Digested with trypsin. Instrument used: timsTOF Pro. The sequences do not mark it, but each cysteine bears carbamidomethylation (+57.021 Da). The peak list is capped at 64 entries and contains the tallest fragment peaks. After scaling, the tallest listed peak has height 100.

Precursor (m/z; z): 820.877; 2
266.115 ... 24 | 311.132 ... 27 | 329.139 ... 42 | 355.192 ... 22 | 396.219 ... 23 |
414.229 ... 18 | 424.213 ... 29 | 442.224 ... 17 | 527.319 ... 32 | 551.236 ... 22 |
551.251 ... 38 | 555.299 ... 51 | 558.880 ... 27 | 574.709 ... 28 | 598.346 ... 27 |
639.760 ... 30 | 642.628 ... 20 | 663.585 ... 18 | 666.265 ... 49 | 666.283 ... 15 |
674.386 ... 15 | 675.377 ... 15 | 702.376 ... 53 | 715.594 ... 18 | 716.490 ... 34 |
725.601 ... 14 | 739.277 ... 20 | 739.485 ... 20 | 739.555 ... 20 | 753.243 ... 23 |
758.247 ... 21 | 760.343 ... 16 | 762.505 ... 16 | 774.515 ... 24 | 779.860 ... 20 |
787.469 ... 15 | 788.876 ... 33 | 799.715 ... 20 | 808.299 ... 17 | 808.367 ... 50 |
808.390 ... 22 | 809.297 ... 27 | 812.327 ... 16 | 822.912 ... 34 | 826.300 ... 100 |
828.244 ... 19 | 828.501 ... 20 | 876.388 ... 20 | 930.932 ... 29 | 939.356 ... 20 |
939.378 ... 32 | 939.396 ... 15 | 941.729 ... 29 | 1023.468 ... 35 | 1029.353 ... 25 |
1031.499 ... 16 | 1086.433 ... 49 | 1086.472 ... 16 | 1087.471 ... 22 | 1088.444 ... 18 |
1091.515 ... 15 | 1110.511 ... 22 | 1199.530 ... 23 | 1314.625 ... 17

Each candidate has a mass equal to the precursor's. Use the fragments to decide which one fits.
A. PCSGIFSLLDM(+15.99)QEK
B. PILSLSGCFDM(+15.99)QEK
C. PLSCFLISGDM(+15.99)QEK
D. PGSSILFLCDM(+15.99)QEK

PGSSILFLCDM(+15.99)QEK, choice D.

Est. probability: 99%
Fragment assignments: b4-H2O+ at 311.13, b4+ at 329.14, a5+ at 414.23, b5-H2O+ at 424.21, b5+ at 442.22, a6+ at 527.32, y4+ at 551.25, b6+ at 555.30, y5+ at 666.28, a7+ at 674.39, b7+ at 702.38, precursor-CH4SO++ at 788.88, y6-H2O+ at 808.30, y6+ at 826.30, y7+ at 939.40, y8+ at 1086.47, y8+ iso1 at 1087.47, y9+ at 1199.53